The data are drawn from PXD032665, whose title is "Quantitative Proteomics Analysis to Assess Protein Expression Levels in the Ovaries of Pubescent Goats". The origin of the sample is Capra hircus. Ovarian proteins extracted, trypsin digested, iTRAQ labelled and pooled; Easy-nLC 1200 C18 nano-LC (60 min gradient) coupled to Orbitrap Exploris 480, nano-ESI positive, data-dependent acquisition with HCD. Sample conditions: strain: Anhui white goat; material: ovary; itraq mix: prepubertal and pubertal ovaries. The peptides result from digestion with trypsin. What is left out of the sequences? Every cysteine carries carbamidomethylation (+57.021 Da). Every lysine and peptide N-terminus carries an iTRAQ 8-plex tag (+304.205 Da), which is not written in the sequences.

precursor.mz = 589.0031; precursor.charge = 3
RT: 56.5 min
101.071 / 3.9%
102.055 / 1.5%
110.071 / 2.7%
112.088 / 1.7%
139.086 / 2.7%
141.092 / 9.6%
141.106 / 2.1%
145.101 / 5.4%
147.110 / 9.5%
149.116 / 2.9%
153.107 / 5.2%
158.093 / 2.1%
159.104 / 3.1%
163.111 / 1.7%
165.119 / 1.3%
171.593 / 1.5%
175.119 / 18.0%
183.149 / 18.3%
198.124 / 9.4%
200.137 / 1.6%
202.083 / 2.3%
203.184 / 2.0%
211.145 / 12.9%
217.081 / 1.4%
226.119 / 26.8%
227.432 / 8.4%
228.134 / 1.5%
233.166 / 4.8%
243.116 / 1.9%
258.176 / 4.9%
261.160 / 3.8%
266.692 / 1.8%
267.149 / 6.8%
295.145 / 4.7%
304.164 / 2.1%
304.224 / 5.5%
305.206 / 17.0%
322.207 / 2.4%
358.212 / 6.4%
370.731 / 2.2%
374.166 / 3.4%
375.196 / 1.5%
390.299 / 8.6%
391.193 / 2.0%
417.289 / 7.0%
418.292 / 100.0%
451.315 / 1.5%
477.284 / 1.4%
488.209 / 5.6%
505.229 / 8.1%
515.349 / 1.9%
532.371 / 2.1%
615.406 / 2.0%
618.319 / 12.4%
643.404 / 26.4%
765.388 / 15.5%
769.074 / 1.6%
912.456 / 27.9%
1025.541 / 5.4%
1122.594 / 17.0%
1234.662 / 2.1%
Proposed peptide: IPQPLFFINSER 0.99
PTMs: only the fixed ones
Molecular formula: C76[13C]7H129N20[15N]O21
Intensity explained: 75%
Backbone bonds with an ion: 10 of 11
Precursor neutral mass: 1763.987 Da
Order not shown by the fragments: I8-N9
Assigned peaks: imm(Q) = 101.071 | imm(E) = 102.055 | imm(R-NH3) = 112.088 | y1-NH3 = 158.093 | y1 = 175.119 | int(PL-CO) = 183.149 | int(PQ-CO) = 198.124 | int(IN-CO) = 200.137 | int(NS) = 202.083 | int(PL) = 211.145 | int(SE) = 217.081 | int(PQ) = 226.119 | int(IN) = 228.134 | int(LF-CO) = 233.166 | int(LF) = 261.160 | int(FF-CO) = 267.149 | int(FF) = 295.145 | y2 = 304.164 | int(PLF) = 358.212 | y3-NH3 = 374.166 | a1 = 390.299 | y3 = 391.193 | b1 = 418.292 | y4-NH3 = 488.209 | b2 = 515.349 | a3 = 615.406 | y5 = 618.319 | b3 = 643.404 | y6 = 765.388 | y7 = 912.456 | y8 = 1025.541 | y9 = 1122.594